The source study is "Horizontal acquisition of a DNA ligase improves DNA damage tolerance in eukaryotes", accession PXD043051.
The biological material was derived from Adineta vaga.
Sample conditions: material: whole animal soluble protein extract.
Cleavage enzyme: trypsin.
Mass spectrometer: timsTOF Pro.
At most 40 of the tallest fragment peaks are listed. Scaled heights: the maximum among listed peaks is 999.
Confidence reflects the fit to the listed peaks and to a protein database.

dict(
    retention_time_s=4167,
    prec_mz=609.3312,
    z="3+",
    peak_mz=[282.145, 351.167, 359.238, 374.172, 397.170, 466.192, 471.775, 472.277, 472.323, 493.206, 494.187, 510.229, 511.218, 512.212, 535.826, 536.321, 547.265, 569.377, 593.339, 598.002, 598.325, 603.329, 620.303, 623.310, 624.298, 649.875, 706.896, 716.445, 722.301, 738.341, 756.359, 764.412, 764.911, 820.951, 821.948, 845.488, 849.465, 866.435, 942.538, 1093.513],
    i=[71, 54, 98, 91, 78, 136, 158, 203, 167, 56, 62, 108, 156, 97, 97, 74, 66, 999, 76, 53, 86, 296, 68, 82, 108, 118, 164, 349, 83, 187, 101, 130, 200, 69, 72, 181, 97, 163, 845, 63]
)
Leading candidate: QGLDNLDKPEFPLAIR
P(correct): 0.99
Formula: C82H132N22O25; Calculated mass: 1824.9734 Da; Precursor error: -0.9 ppm; Intensity explained: 85%; Bond coverage: 13 of 15; Measured neutral mass: 1824.972 Da
Peaks accounted for: 569.377 [y5], 942.538 [y8], 716.445 [y6], 603.329 [precursor-H2O^3+], 764.911 [y13^2+ 13C], 738.341 [b7-H2O], 845.488 [y7], 472.323 [y4], 706.896 [y12^2+], 866.435 [b8-H2O], 471.775 [y8^2+], 511.218 [b5-NH3], 764.412 [y13^2+], 649.875 [y11^2+], 624.298 [b6-NH3], 510.229 [b5-H2O], 756.359 [b7], 359.238 [y3], 849.465 [y15^2+], 535.826 [y9^2+], 374.172 [internal-PEF], 623.310 [b6-H2O], 397.170 [b4-NH3], 593.339 [y10^2+], 282.145 [b3-NH3], 820.951 [y14^2+], 620.303 [b11-H2O^2+], 547.265 [b10-NH3^2+], 1093.513 [b10-NH3]